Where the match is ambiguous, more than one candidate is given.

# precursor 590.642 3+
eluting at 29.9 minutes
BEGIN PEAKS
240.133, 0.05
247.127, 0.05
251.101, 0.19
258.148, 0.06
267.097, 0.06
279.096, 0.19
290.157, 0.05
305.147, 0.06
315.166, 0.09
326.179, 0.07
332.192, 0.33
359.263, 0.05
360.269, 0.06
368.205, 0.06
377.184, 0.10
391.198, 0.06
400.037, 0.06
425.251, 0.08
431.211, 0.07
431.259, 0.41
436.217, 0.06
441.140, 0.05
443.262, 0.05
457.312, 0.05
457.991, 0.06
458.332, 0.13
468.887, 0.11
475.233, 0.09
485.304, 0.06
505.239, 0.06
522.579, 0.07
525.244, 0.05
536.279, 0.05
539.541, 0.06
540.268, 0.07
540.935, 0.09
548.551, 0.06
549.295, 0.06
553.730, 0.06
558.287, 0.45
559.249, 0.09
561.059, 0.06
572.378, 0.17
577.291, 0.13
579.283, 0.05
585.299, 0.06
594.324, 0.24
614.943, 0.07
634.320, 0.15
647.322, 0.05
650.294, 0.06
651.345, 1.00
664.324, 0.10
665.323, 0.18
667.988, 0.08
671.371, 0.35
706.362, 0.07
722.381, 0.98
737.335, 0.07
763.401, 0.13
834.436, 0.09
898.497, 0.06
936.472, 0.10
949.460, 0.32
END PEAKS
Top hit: DYLKGSVADVAGYVGQK
Reliability: firm, 99%
Chemical formula: C79H124N20O26 | Monoisotopic mass: 1768.8996 Da | Share of listed intensity explained: 57% | Backbone bonds with an ion: 11 of 16 | Species: Cicer arietinum | Measured neutral mass: 1768.904 Da | Peptide ends: one end was not made by the enzyme | Stretches of unproven order: D1-Y2, L3-G5, G15-K17
Fragment assignments:
332.192: y3
431.259: y4
594.324: y5
651.345: y6
326.179: y6++
722.381: y7
936.472: y9
279.096: b2
577.291: b5
664.324: b6
763.401: b7
834.436: b8
949.460: b9
475.233: b9++
258.148: y2-NH3
315.166: y3-NH3
634.320: y6-NH3
251.101: a2
377.184: int(GYVG)
391.198: int(VAGY)

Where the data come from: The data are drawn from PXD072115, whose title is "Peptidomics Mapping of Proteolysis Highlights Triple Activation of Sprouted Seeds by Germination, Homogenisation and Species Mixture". The peptides were measured on timsTOF Pro.